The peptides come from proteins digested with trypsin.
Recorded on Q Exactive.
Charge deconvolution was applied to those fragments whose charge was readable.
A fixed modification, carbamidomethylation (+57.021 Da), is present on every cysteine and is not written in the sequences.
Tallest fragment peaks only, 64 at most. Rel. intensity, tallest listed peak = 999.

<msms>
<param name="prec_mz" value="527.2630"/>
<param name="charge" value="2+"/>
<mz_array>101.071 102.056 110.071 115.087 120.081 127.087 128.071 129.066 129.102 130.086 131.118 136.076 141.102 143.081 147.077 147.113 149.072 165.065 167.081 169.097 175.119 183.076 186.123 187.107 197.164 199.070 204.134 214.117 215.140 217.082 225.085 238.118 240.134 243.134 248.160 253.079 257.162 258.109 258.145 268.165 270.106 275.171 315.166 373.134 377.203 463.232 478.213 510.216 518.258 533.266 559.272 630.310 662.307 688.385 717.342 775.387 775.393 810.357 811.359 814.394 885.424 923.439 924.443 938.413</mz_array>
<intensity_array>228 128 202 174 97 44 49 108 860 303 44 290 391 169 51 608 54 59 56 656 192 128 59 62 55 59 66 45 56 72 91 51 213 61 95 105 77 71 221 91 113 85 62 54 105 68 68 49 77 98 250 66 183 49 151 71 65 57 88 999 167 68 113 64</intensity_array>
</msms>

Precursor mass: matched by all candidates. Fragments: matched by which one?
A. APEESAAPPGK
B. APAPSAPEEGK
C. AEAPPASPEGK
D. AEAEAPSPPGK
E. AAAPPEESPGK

B
Matched ions (b and y): 4 for A, 9 for B, 2 for C, 2 for D and 4 for E.

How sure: 0.99
Fragment assignments:
102.056 → immonium E
129.102 → y1-H2O
130.086 → y1-NH3
141.102 → a2
147.113 → y1
169.097 → b2
186.123 → y2-H2O
187.107 → y2-NH3
204.134 → y2
240.134 → b3
315.166 → y3-H2O
518.258 → precursor-H2O(2+)
559.272 → y5
630.310 → y6
717.342 → y7
814.394 → y8
885.424 → y9